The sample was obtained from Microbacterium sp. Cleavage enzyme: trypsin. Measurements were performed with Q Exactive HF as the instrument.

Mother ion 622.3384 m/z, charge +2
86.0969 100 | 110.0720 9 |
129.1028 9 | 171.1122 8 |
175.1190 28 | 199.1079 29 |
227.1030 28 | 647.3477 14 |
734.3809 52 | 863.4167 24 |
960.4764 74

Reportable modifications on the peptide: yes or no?
None to report.

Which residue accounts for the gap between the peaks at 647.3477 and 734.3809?
The gap amounts to 87.0332; the matching residue is serine (S) at residue mass 87.0320.

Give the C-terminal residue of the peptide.
Arginine, i.e. R.

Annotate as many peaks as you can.
| m/z | ion |
|---|---|
| 175.1190 | y1 +R |
| 647.3477 | y7 |
| 734.3809 | y8 +S |
| 863.4167 | y9 +E |
| 960.4764 | y10 +P |
| 171.1122 | b2 +LG |
| 199.1079 | internal PE-CO |
| 227.1030 | internal PE |
| 86.0969 | Imm-L/I |

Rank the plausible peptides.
{"LGLPESGSGSIAR": 0.99}

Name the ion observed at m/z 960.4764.
What appears at m/z 960.4764 is y10, namely the last 10 residues (PESGSGSIAR), charge 1+.

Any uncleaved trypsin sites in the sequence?
Missed sites: 0.